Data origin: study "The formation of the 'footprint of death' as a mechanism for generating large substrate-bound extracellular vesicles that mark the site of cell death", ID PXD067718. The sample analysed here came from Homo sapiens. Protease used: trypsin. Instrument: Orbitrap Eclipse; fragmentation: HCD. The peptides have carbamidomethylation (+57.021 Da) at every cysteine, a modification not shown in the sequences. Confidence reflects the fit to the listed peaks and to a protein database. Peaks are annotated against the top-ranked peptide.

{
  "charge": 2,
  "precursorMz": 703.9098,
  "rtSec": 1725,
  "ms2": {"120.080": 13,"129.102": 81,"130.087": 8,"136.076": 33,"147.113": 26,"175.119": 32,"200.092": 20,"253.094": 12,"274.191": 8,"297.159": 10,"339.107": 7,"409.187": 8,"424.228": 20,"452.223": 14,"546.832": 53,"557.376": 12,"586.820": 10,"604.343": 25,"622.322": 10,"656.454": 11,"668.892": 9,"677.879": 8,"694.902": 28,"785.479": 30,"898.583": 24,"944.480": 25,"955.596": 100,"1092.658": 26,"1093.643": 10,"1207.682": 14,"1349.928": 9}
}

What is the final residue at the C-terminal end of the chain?
Arginine, symbol R.

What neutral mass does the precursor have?
First m/z − 1.00728, then × 2: 1405.805 Da.

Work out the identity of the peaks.
mz,ion
175.119,y1 +R
274.191,y2 +V
557.376,y5 +LGL
656.454,y6 +V
785.479,y7 +E
898.583,y8 +L
955.596,y9 +G
1092.658,y10 +H
546.832,y10^2+
1207.682,y11 +D
604.343,y11^2+
452.223,b4
622.322,b6 +GL
297.159,b3-H2O
424.228,a4
694.902,prec-H2O^2+
253.094,int(DH)

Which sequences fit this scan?
- AKDHGLEVLGLVR (high, 99%)

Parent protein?
U8 snoRNA-decapping enzyme (NUDT16, Q96DE0), residues 130 to 142.

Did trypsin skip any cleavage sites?
Missed after K2; count 1.